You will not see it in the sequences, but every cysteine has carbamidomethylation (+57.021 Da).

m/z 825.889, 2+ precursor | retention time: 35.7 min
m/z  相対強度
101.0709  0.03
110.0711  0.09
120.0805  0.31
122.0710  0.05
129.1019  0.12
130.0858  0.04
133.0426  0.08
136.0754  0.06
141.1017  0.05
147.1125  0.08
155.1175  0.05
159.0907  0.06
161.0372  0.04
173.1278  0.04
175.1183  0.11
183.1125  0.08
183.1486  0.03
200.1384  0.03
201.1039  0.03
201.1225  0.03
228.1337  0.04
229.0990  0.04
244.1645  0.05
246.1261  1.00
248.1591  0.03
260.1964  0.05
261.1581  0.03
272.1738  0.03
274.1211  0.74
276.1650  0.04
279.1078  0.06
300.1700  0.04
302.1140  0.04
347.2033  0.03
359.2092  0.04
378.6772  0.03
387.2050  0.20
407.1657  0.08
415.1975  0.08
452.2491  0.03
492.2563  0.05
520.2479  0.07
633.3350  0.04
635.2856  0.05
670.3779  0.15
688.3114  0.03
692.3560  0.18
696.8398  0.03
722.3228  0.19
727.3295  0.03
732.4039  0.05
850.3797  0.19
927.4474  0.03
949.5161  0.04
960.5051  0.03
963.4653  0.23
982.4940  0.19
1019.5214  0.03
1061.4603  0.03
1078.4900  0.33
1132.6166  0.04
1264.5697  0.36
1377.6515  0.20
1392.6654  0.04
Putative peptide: CIIWDLQSCQATR
Certainty: almost certain
Next best: none
Molecular formula: C69H111N21O22S2; Calculated monoisotopic mass: 1649.7654 Da; Share of listed intensity explained: 62%; Cleavages seen: 10 of 12; Measured neutral mass: 1649.763 Da
Identified fragments:
mz,ion
246.13,a2
274.12,b2
1264.57,y10
1078.49,y9
963.47,y8
1377.65,y11
387.21,b3
850.38,y7
722.32,y6
175.12,y1
133.04,a1
415.20,int. IWD
159.09,imm(W)
635.29,y5
300.17,int. IW
359.21,a3
302.11,int. WD
276.17,y2
1061.46,y9-NH3
101.07,imm(Q)
688.31,b5
272.17,int. IW-CO
347.20,y3

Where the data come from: organism=Homo sapiens. Conditions of this sample: run type: fraction series; strain: HCCLM3; material: cells; health: hepatocellular carcinoma; method: Q Exactive, data-dependent LC-MS/MS. Frag. method: HCD.